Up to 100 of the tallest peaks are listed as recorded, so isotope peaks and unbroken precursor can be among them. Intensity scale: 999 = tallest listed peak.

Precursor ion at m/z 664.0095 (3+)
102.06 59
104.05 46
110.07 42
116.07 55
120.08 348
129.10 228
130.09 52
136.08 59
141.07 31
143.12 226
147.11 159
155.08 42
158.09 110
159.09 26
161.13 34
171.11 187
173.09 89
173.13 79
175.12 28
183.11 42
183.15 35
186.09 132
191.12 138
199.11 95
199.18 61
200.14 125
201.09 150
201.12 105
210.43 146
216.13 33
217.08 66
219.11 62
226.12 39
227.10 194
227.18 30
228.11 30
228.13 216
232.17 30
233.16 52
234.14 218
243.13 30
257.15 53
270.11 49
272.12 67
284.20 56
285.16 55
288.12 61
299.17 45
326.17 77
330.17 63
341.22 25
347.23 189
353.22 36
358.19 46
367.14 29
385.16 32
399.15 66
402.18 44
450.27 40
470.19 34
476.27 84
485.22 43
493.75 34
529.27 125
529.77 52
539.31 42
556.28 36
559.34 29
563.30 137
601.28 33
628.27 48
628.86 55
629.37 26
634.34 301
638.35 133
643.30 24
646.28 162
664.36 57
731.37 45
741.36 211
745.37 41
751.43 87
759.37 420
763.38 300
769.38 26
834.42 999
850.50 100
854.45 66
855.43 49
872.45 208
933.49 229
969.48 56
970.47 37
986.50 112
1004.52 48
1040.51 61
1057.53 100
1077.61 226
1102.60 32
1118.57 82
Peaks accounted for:
ion	m/z
y1	147.11
y2	234.14
y3	347.23
y4	476.27
y5	563.30
y6	634.34
y7	763.38
y8	834.42
y9	933.49
y10	1004.52
y11	1118.57
b5	646.28
b6	759.37
b7	872.45
b8	986.50
b8 2+	493.75
b9	1057.53
b9 2+	529.27
y1-H2O	129.10
y1-NH3	130.09
y2-H2O	216.13
y7-H2O	745.37
b5-H2O	628.27
b6-H2O	741.36
b7-H2O	854.45
b7-NH3	855.43
b8-NH3	969.48
b9-NH3	1040.51
a6	731.37
int AV-CO	143.12
int NA-CO	158.09
int AV	171.11
int AE-CO	173.09
int LS-CO	173.13
int LS-H2O	183.11
int NA	186.09
int LI-CO	199.18
int IN-CO	200.14
int AE	201.09
int LS	201.12
int SE	217.08
int LI	227.18
int IN	228.13
int EL	243.13
int EAS-H2O	270.11
int AEA	272.12
int NAV	285.16
int EAS	288.12
int INA	299.17
int SEL	330.17
int LIN	341.22
Imm-E	102.06
Imm-M	104.05
First choice: (+42.01)-MNKTELINAVAEASELSK
Assignment confidence: almost certain
Other possibilities: n/a
Monoisotopic mass: 1989.0089 Da; Matched intensity: 69%; Source protein: DNA-binding protein HU 1 (hbs, P08821); Location: 1-18; Order not fixed by the main ion series: M1-E5

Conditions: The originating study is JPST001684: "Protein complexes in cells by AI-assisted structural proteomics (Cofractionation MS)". Organism of origin: Bacillus subtilis subsp. subtilis str. 168. Sample details: strain: 168. Proteolysis: trypsin. Instrument: Q Exactive.